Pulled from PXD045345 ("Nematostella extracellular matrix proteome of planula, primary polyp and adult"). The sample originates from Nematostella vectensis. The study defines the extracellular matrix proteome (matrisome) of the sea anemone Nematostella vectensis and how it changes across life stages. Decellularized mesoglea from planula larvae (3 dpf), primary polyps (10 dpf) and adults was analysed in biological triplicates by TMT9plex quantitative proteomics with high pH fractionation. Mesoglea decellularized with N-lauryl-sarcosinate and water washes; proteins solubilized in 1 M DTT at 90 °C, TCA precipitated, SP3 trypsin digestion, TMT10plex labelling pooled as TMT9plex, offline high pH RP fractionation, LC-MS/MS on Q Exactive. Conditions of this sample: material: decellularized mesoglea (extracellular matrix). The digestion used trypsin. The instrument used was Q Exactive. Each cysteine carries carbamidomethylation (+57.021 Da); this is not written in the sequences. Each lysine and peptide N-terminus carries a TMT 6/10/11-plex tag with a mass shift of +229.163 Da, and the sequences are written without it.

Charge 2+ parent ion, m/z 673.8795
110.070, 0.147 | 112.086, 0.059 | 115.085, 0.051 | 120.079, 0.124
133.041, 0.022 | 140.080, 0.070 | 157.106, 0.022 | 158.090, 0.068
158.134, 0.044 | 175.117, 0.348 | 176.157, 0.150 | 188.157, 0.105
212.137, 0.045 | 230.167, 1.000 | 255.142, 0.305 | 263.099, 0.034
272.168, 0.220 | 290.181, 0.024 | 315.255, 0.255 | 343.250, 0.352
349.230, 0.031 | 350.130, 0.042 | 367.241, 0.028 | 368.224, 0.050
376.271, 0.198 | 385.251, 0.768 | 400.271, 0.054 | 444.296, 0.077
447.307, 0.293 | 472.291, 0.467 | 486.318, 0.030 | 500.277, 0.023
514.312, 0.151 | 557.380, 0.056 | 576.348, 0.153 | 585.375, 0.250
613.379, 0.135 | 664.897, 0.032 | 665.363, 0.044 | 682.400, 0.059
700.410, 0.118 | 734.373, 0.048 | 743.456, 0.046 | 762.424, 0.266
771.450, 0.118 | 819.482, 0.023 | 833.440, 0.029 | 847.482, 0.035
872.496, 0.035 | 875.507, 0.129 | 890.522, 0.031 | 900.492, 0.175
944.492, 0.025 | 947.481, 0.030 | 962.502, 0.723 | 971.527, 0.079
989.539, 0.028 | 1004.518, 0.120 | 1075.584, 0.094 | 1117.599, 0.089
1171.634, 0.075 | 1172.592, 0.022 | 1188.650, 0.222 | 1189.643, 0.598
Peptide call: LGNVSFDLPR - near certain, 99%
Elemental formula: C58[13C]4H100N15[15N]O17 | Monoisotopic mass: 1345.7557 Da | Precursor error: -8.3 ppm | Share of listed intensity explained: 55% | Backbone bonds with an ion: 9 of 9 | Protein match: AAA+ ATPase domain-containing protein (NEMVEDRAFT_v1g107005, A7S706) | Species: Nematostella vectensis | Order taken from the database: none
Peaks accounted for:
110.070, 0.147 (?) | 112.086, 0.059 (imm R-NH3) | 115.085, 0.051 (?) | 120.079, 0.124 (imm F)
133.041, 0.022 (?) | 140.080, 0.070 (?) | 157.106, 0.022 (y1-H2O+) | 158.090, 0.068 (y1-NH3+)
158.134, 0.044 (?) | 175.117, 0.348 (y1+) | 176.157, 0.150 (?) | 188.157, 0.105 (?)
212.137, 0.045 (?) | 230.167, 1.000 (intact tag) | 255.142, 0.305 (y2-NH3+) | 263.099, 0.034 (int. FD)
272.168, 0.220 (y2+) | 290.181, 0.024 (?) | 315.255, 0.255 (a1+) | 343.250, 0.352 (b1+)
349.230, 0.031 (?) | 350.130, 0.042 (int. SFD) | 367.241, 0.028 (y3-H2O+) | 368.224, 0.050 (y3-NH3+)
376.271, 0.198 (?) | 385.251, 0.768 (y3+) | 400.271, 0.054 (b2+) | 444.296, 0.077 (?)
447.307, 0.293 (?) | 472.291, 0.467 (?) | 486.318, 0.030 (a3+) | 500.277, 0.023 (y4+)
514.312, 0.151 (b3+) | 557.380, 0.056 (?) | 576.348, 0.153 (?) | 585.375, 0.250 (?)
613.379, 0.135 (b4+) | 664.897, 0.032 (?) | 665.363, 0.044 (p-NH3++) | 682.400, 0.059 (b5-H2O+)
700.410, 0.118 (b5+) | 734.373, 0.048 (y6+) | 743.456, 0.046 (?) | 762.424, 0.266 (?)
771.450, 0.118 (?) | 819.482, 0.023 (a6+) | 833.440, 0.029 (y7+) | 847.482, 0.035 (b6+)
872.496, 0.035 (?) | 875.507, 0.129 (?) | 890.522, 0.031 (?) | 900.492, 0.175 (?)
944.492, 0.025 (b7-H2O+) | 947.481, 0.030 (y8+) | 962.502, 0.723 (b7+) | 971.527, 0.079 (?)
989.539, 0.028 (?) | 1004.518, 0.120 (?) | 1075.584, 0.094 (b8+) | 1117.599, 0.089 (?)
1171.634, 0.075 (?) | 1172.592, 0.022 (?) | 1188.650, 0.222 (?) | 1189.643, 0.598 (?)